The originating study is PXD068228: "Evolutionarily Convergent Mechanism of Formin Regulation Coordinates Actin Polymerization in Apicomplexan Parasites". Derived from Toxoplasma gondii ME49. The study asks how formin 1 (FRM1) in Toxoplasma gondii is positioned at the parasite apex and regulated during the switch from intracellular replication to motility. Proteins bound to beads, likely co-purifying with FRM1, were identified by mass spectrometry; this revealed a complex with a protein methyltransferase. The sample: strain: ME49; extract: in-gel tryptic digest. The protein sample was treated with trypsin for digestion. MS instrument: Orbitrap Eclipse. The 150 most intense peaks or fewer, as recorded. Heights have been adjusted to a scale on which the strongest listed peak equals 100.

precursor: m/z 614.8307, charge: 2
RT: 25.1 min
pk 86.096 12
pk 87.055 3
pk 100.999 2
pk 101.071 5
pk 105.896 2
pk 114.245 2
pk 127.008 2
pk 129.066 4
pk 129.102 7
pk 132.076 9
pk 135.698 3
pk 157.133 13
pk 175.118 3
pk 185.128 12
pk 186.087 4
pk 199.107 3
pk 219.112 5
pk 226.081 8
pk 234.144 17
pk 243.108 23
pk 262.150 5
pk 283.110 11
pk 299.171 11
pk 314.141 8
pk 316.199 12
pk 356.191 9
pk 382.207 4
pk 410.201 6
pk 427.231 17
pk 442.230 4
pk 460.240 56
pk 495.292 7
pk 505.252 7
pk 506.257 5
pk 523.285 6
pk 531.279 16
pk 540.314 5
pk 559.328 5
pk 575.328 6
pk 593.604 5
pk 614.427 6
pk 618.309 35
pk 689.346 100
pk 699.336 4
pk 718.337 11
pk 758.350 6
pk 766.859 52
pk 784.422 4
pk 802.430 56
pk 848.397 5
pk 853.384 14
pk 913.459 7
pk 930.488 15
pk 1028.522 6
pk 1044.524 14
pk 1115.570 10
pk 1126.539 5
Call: LANQLASAPESK
Confidence: 0.99
PTMs: none
Formula: C52H89N15O19
Theoretical neutral mass: 1227.6459 Da
Explained intensity: 67%
Bond coverage: 9 of 11
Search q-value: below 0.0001
Protein: Uncharacterized protein (TGME49_313480, S8ERD7)
Location: 749-760
Order not fixed by the main ion series: P9-E10, S11-K12
Fragment annotation: 86.096 -> imm(L/I) | 87.055 -> imm(N) | 101.071 -> imm(Q) | 129.102 -> y1-H2O | 157.133 -> a2 | 185.128 -> b2 | 186.087 -> int AN | 234.144 -> y2 | 243.108 -> int NQ | 299.171 -> b3 | 356.191 -> int NQL | 410.201 -> b4-NH3 | 427.231 -> b4 | 442.230 -> y4-H2O | 460.240 -> y4 | 523.285 -> b5-NH3 | 531.279 -> y5 | 540.314 -> b5 | 618.309 -> y6 | 689.346 -> y7 | 784.422 -> y8-H2O | 802.430 -> y8 | 913.459 -> y9-NH3 | 930.488 -> y9 | 1044.524 -> y10 | 1115.570 -> y11